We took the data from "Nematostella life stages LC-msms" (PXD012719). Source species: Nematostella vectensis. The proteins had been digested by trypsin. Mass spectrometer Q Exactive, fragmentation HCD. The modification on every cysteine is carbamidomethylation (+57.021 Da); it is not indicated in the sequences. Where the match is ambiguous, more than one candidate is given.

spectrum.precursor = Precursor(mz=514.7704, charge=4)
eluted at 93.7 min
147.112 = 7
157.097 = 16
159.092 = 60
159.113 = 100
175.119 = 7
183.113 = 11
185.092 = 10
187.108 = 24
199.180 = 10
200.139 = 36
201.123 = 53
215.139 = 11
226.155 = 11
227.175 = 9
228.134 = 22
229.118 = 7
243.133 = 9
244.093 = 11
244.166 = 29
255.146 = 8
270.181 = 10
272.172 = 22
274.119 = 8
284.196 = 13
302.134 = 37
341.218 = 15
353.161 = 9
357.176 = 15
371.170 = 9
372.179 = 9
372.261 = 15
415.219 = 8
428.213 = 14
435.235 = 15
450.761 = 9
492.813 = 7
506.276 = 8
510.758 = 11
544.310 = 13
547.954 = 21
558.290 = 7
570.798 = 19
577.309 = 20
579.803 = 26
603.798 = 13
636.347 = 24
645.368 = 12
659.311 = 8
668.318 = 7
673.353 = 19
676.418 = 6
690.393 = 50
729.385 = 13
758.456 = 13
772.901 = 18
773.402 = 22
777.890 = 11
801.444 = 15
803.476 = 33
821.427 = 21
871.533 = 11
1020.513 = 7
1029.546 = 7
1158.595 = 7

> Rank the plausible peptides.
SVDLPSWLEEVKEGDKPK
Posterior probability: 0.99

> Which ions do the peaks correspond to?
| m/z | ion |
|---|---|
| 147.11 | y1 |
| 157.10 | internal PS-CO |
| 159.09 | imm W |
| 159.11 | a2 |
| 185.09 | internal PS |
| 187.11 | b2 |
| 201.12 | internal DL-CO |
| 215.14 | internal LE-CO |
| 226.16 | y2-H2O |
| 229.12 | internal DL |
| 243.13 | internal LE |
| 244.17 | y2 |
| 274.12 | internal SW |
| 302.13 | b3 |
| 353.16 | internal PSW-H2O |
| 371.17 | internal PSW |
| 372.18 | internal LEE |
| 372.26 | y3 |
| 415.22 | b4 |
| 450.76 | y8++ |
| 506.28 | y9-H2O++ |
| 544.31 | y5 |
| 547.95 | y14+++ |
| 570.80 | y10-H2O++ |
| 579.80 | y10++ |
| 636.35 | y11++ |
| 673.35 | y6 |
| 729.39 | y12++ |
| 772.90 | y13++ |
| 773.40 | y13++ 13C |
| 801.44 | y7 |
| 821.43 | y14++ |
| 1158.60 | y10 |

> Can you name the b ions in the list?
b2, b3 and b4.

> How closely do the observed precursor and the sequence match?
Theory gives m/z 514.7704; the error is then 0.0 ppm.

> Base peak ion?
m/z 159.113 is labelled a2, which refers to the first 2 residues (SV), charge 1+, minus CO.